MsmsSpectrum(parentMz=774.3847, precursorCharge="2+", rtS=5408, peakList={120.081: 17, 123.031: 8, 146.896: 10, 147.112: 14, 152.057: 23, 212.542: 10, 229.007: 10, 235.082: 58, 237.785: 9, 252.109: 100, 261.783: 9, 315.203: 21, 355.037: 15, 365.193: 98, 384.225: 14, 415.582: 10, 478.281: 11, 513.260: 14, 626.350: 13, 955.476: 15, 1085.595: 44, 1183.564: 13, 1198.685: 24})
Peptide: NHLLQFALES[+79.9663]PAK
Probability correct: 0.99
Not ruled out: nothing close
Mass error: +0.2 ppm; Matched intensity: 76%; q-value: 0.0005; Protein match: E3 ubiquitin-protein ligase RAD18 (RAD18, Q9NS91); Location: 90-102; Protein's organism: Homo sapiens; Neutral mass: 1546.755 Da; Residues whose order the peaks leave open: N1-H2, Q5-S10, P11-A12
Ion assignments:
m/z 252.109: b2
m/z 365.193: b3
m/z 235.082: b2-NH3
m/z 1085.595: y10-H3PO4
m/z 1198.685: y11-H3PO4
m/z 315.203: y3
m/z 120.081: immonium F
m/z 384.225: y4-H3PO4
m/z 147.112: y1
m/z 626.350: y6-H3PO4
m/z 1183.564: y10
m/z 478.281: b4

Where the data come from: Sample species: Homo sapiens. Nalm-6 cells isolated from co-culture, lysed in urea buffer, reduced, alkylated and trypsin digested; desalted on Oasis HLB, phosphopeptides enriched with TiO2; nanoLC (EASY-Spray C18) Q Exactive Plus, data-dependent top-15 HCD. Conditions of this sample: strain: Nalm-6; material: leukaemia cells isolated from co-culture; health: acute lymphoblastic leukaemia; medium: RPMI 1640 with 10% FBS; extract: phosphopeptides (TiO2 enrichment). Proteins were subjected to digestion with trypsin.